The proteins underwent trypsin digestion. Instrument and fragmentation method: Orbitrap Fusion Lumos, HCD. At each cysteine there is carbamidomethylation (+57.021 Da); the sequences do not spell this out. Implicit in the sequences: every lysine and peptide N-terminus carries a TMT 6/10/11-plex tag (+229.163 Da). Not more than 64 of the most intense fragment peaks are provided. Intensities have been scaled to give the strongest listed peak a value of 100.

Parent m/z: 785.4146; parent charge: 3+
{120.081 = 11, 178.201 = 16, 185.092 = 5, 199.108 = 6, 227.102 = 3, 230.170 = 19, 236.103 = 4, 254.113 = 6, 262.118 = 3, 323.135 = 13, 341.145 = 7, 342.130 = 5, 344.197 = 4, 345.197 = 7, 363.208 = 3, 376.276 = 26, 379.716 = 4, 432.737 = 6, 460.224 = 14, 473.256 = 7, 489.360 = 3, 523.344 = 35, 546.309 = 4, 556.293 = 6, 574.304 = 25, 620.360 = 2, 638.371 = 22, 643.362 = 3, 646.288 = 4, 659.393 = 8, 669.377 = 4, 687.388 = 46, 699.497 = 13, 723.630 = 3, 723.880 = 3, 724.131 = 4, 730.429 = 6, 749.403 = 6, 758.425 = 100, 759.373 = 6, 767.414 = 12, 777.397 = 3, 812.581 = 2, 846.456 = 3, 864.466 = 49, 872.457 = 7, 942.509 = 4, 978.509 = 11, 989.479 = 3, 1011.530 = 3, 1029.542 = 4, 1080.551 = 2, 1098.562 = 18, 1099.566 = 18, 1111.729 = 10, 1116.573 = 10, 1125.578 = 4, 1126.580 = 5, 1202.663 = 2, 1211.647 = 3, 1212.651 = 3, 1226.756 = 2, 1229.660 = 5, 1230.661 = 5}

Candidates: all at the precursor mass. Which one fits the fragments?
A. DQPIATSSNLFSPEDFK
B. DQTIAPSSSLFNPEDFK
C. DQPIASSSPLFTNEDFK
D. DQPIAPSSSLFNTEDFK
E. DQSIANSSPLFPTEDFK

Select B (DQTIAPSSSLFNPEDFK).

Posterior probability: 99%
What each peak is:
758.43: b5
864.47: y5
687.39: b4
523.34: y2
376.28: y1
574.30: b3
638.37: y3
230.17: intact tag
1099.57: b9-H2O isotope
1098.56: b9-H2O
323.14: internal NPE-H2O
767.41: y4
120.08: imm. F
978.51: y6
1116.57: b9
659.39: a4
341.15: internal NPE
473.26: b2
345.20: b1
432.74: y5++
730.43: a5
749.40: y4-H2O
556.29: b3-H2O
199.11: internal PE-CO
185.09: internal PS
342.13: internal PED
1126.58: y7 isotope
1230.66: b10 isotope
1229.66: b10
942.51: b7
1125.58: y7
669.38: b4-H2O
546.31: a3
1029.54: b8
227.10: internal PE
846.46: y5-H2O
1212.65: b10-H2O isotope
1211.65: b10-H2O
262.12: internal FN
1011.53: b8-H2O
620.36: y3-H2O